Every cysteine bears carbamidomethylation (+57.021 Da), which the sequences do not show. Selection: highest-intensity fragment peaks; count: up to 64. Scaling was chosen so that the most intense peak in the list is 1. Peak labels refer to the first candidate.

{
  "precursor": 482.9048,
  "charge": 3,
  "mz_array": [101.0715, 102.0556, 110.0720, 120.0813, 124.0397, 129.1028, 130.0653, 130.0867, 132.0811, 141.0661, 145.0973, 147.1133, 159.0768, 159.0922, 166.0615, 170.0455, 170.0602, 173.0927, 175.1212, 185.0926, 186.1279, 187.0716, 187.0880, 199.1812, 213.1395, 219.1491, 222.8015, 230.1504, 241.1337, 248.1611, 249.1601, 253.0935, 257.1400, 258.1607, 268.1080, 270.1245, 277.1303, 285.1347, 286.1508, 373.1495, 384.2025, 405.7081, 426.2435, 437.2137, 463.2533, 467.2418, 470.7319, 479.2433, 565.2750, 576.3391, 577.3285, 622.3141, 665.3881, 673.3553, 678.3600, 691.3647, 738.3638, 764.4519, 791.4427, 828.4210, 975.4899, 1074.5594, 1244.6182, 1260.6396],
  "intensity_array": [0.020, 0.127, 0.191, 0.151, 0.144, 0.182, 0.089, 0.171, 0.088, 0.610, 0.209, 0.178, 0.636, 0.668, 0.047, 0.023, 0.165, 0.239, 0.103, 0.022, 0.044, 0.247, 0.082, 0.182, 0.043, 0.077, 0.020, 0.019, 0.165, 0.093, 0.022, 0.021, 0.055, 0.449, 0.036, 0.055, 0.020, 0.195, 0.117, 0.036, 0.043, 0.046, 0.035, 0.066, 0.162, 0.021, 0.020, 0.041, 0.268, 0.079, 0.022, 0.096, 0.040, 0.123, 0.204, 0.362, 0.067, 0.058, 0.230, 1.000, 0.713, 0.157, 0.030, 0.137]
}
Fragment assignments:
  147.1133 y(1)
  248.1611 y(2)
  463.2533 y(5)
  576.3391 y(6)
  691.3647 y(7)
  828.4210 y(8)
  975.4899 y(9)
  1074.5594 y(10)
  1260.6396 y(11)
  187.0716 b(2)
  373.1495 b(3)
  129.1028 y(1)-H2O
  130.0867 y(1)-NH3
  230.1504 y(2)-H2O
  673.3553 y(7)-H2O
  405.7081 y(8)-H2O++
  479.2433 y(9)-H2O++
  622.3141 y(11)-NH3++
  159.0768 a(2)
  253.0935 internal HS[+27.9949]
  257.1400 internal FH-CO
  285.1347 internal FH
  384.2025 internal VFH
  102.0556 imm. E
  110.0720 imm. H
  120.0813 imm. F
  159.0922 imm. W
Assignment: GEWVFHS[+27.9949]IGGTTK
Estimated confidence: strong, 90%
Modifications: formylation on S7
Formula: C66H95N17O20
Explained intensity: 59%
Bond coverage: 9 of 12
Source protein: Biotin carboxylase (SMACR_09567, A0A8S8ZG96)
Residues: 1483-1495
Protein's organism: Sordaria macrospora
Neutral mass: 1445.693 Da
Stretches of unproven order: G1-E2, G9-T11

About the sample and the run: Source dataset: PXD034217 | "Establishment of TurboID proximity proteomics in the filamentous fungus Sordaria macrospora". The sample was taken from Sordaria macrospora. Sample details: material: mycelium; medium: Sordaria Westergaard's medium with 50 nM biotin and 40 mg/L arginine; time: 4 days growth; treatment: biotin boost 10 µM, 30 min; extract: biotin affinity purification (Strep-Tactin). Peptides were produced with trypsin as the protease. The spectra were recorded on Q Exactive HF. The software merged each recognised isotope cluster into one peak at charge 1.